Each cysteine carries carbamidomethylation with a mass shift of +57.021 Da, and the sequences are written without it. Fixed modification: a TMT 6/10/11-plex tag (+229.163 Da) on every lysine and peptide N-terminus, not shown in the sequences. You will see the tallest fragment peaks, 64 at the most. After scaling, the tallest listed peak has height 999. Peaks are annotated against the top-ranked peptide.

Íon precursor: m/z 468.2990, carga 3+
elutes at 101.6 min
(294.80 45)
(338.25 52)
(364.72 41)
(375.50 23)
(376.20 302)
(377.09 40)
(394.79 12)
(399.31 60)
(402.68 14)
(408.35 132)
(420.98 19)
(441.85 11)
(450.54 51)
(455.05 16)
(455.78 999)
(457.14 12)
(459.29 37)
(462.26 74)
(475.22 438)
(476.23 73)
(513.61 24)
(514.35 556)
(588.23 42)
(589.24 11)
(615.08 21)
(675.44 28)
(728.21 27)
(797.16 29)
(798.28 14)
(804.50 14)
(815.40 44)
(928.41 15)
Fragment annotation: 376.20 = y1, 475.22 = y2, 588.23 = y3, 294.80 = y3^2+, 675.44 = y4, 338.25 = y4^2+, 615.08 = b3, 728.21 = b4, 364.72 = b4^2+, 815.40 = b5, 408.35 = b5^2+, 928.41 = b6, 514.35 = b7^2+, 399.31 = b5-H2O^2+, 455.78 = b6-H2O^2+, 462.26 = p-H2O^3+, 377.09 = y1 isotope, 476.23 = y2 isotope, 589.24 = y3 isotope
Proposed peptides:
1) WAQISLVK (prob. 99%)
Modifications: only the fixed ones | Elemental formula: C61[13C]8H113N13[15N]2O15 | Monoisotopic mass: 1401.8750 Da | Precursor error: +0.1 ppm | Share of listed intensity explained: 92% | Bonds covered: 5 of 7 | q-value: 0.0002 | Order not fixed by the main ion series: W1-Q3

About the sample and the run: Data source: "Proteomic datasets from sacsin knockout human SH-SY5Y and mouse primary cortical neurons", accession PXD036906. Derived from Mus musculus. The protein sample was treated with trypsin for digestion. Acquired with CID fragmentation. Fragment masses are of low resolution, good to about 0.5 m/z.